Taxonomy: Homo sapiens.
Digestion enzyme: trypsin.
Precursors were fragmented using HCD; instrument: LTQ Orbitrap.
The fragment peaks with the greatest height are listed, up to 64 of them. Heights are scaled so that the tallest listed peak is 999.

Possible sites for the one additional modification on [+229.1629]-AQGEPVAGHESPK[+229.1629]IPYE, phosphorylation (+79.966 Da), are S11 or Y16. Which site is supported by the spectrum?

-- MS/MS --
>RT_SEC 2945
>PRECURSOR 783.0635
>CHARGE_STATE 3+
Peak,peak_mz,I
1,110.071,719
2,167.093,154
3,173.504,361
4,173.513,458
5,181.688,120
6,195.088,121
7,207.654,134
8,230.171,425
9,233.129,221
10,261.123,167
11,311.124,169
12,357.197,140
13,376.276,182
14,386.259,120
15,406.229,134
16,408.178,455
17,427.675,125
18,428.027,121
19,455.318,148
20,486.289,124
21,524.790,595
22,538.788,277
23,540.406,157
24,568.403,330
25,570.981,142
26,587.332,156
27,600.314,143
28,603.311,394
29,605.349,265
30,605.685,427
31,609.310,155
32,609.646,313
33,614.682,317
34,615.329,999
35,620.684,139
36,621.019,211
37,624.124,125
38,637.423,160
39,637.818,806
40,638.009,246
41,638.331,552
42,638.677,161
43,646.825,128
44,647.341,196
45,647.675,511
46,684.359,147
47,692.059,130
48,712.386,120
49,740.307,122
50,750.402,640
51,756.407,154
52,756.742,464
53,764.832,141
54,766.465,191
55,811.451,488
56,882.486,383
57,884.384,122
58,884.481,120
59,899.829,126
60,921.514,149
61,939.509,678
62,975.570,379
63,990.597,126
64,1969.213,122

Site: S11. Peptide: [+229.1629]-AQGEPVAGHES[+79.9663]PK[+229.1629]IPYE. The ion evidence from y2 at 311.124, y3 at 408.178 and y6 at 975.570 matches a modified S11 and not a modification on Y16.

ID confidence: secure
Fragment annotation: 311.124 is y2; 408.178 is y3; 975.570 is y6; 486.289 is b3; 615.329 is b4; 712.386 is b5; 811.451 is b6; 882.486 is b7; 939.509 is b8; 538.788 is b9++; 603.311 is b10++; 684.359 is y10-H3PO4++; 637.818 is b11-H3PO4++; 587.332 is a4; 750.402 is parent-H3PO4+++; 167.093 is int GH-CO; 195.088 is int GH; 233.129 is int PY-CO; 261.123 is int PY; 455.318 is int PK[+229.1629]; 568.403 is int PK[+229.1629]I; 110.071 is imm. H; 230.171 is tag ion